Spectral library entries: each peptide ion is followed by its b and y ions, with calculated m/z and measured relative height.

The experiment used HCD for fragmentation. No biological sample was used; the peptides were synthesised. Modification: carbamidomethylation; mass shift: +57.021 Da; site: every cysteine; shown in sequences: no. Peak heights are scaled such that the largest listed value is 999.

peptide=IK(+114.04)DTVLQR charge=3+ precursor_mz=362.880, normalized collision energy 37
416.262=999 = y3
175.119=559 = y1
303.178=529 = y2
515.330=100 = y4
471.256=60 = b3
616.378=50 = y5
731.405=50 = y6
356.229=30 = b2
572.304=30 = b4
208.634=20 = y3^2+

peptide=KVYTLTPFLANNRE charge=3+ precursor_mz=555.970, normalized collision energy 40
603.284=999 = y5
716.369=699 = y6
532.247=440 = y4
863.437=280 = y7
706.413=240 = b6
960.490=200 = y8
605.366=150 = b5
492.282=120 = b4
418.204=100 = y3
950.535=80 = b8
480.749=50 = y8^2+
391.234=40 = b3
304.162=30 = y2
148.060=20 = y1
228.171=20 = b2
353.710=20 = b6^2+
803.466=20 = b7

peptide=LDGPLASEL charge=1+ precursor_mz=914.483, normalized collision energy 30
383.193=999 = b4
567.314=684 = b6
496.277=444 = b5
629.350=389 = y6
686.372=259 = y7
783.388=240 = b8
286.140=222 = b3
654.346=185 = b7
419.214=130 = y4
261.145=55 = y2
348.177=55 = y3

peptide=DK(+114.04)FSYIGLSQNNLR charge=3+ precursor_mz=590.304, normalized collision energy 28
731.379=999 = y6
901.485=539 = y8
925.441=450 = b7
644.347=400 = y5
755.336=400 = b5
516.289=390 = y4
366.193=160 = y6^2+
844.464=110 = y7
868.420=110 = b6
358.172=90 = b2
402.246=80 = y3
505.241=80 = b3
627.312=80 = b10^2+
175.119=70 = y1
1038.526=70 = b8
288.203=50 = y2
422.735=40 = y7^2+
592.273=40 = b4
322.677=30 = y5^2+
451.246=30 = y8^2+
463.224=30 = b7^2+
507.788=30 = y9^2+
563.282=20 = b9^2+
827.439=20 = y13^2+
1014.569=20 = y9
1125.557=20 = b9
434.714=10 = b6^2+
519.766=10 = b8^2+

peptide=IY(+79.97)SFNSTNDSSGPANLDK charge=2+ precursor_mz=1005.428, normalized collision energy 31
357.121=999 = b2
444.153=589 = b3
1305.592=500 = y13
714.378=420 = y7
888.442=400 = y9
1117.512=360 = y11
1218.560=360 = y12
1419.635=340 = y14
657.357=330 = y6
1003.469=270 = y10
801.410=250 = y8
489.267=210 = y4
375.224=200 = y3
262.140=190 = y2
705.264=180 = b5
591.221=130 = b4
1653.735=120 = y16
1566.703=100 = y15
147.113=50 = y1
792.296=30 = b6

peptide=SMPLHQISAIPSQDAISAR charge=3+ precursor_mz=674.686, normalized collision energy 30
944.480=999 = y9
472.743=509 = y9^2+
847.427=270 = y8
965.487=270 = b9
632.336=150 = y6
517.309=140 = y5
760.395=130 = y7
1078.571=130 = b10
807.418=100 = b7
694.334=90 = b6
333.188=70 = y3
446.272=50 = y4
219.080=40 = b2
566.276=40 = b5
894.450=40 = b8
175.119=30 = y1
797.421=20 = y15^2+
1215.633=20 = y12
483.247=10 = b9^2+
529.285=10 = y10^2+
1128.601=10 = y11

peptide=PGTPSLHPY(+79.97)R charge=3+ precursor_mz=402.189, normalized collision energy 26
515.201=999 = y3
475.218=689 = y7^2+
554.253=230 = y9^2+
652.260=190 = y4
326.634=150 = y4^2+
525.742=150 = y8^2+
155.081=140 = b2
258.104=120 = y3^2+
553.298=110 = b6
256.129=100 = b3
175.119=80 = y1
949.429=80 = y7
426.692=70 = y6^2+
852.376=70 = y6
765.344=50 = y5
383.176=20 = y5^2+
418.149=20 = y2
440.214=20 = b5

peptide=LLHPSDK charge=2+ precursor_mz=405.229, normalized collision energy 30
446.225=999 = y4
292.145=470 = y5^2+
364.234=340 = b3
583.283=250 = y5
147.113=180 = y1
349.172=180 = y3
262.140=130 = y2
348.687=90 = y6^2+
696.367=80 = y6
227.175=60 = b2
663.346=40 = b6

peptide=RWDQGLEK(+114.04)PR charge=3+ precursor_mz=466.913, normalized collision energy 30
643.352=999 = y4
272.172=699 = y2
458.215=539 = b3
514.310=480 = y3
813.458=240 = y6
756.379=220 = b6
885.421=130 = b7
175.119=110 = y1
586.273=110 = b4
293.640=90 = b4^2+
322.151=80 = b5^2+
378.722=60 = y5^2+
257.658=50 = y3^2+
343.188=50 = b2

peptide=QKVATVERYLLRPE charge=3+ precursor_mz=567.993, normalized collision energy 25
723.409=999 = y12^2+
673.875=659 = y11^2+
638.356=300 = y10^2+
587.833=130 = y9^2+
356.229=70 = b3
514.298=60 = y4
538.298=60 = y8^2+
473.777=50 = y7^2+
787.457=40 = y13^2+
148.060=30 = y1
245.113=30 = y2
257.161=20 = b2
401.214=20 = y3
627.382=20 = y5

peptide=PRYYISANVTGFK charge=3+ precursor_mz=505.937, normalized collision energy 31
580.288=999 = b4
452.250=599 = y4
665.362=529 = y6
823.431=430 = y8
693.372=280 = b5
551.319=250 = y5
351.203=240 = y3
736.399=230 = y7
147.113=150 = y1
780.404=150 = b6
390.706=140 = b6^2+
417.224=140 = b3
290.648=130 = b4^2+
294.181=110 = y2
965.484=110 = b8
851.441=100 = b7
254.161=80 = b2
412.219=50 = y8^2+
483.246=40 = b8^2+
276.163=30 = y5^2+
347.190=30 = b5^2+
368.703=20 = y7^2+
426.224=20 = b7^2+
532.780=20 = b9^2+
936.515=10 = y9

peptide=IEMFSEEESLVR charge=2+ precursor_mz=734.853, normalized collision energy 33
243.134=999 = b2
948.463=729 = y8
1095.532=460 = y9
1226.572=440 = y10
732.389=220 = y6
861.431=200 = y7
374.174=150 = b3
474.303=140 = y4
603.346=140 = y5
175.119=120 = y1
1355.615=90 = y11
274.187=40 = y2
387.271=30 = y3
548.269=20 = y9^2+